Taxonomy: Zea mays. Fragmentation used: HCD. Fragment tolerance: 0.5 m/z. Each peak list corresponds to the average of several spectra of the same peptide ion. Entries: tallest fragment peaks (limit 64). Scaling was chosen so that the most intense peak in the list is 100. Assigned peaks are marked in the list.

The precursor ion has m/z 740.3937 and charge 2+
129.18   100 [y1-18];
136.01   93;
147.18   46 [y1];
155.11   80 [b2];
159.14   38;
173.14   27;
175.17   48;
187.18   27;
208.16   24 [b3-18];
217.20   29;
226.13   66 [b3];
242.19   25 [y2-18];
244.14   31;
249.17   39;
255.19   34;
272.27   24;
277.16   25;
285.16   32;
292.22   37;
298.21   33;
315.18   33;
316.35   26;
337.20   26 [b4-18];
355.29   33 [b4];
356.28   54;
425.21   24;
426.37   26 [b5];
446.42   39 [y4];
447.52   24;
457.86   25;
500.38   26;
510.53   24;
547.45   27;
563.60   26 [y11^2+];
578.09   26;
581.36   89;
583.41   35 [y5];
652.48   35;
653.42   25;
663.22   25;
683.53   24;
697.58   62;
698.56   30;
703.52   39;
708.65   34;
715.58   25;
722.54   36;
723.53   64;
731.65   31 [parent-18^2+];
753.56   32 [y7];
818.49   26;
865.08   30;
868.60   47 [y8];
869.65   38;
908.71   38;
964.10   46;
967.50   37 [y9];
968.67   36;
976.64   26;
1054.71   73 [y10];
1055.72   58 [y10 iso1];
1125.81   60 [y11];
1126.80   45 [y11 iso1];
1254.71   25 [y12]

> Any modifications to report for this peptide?
No, nothing to report.

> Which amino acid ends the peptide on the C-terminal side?
Lysine, K.

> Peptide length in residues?
15 residues.

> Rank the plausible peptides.
GPAEASVDAVHSVLK (99%)

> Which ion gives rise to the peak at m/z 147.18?
At m/z 147.18 the ion is y1, which denotes the last residue (K), charge 1+.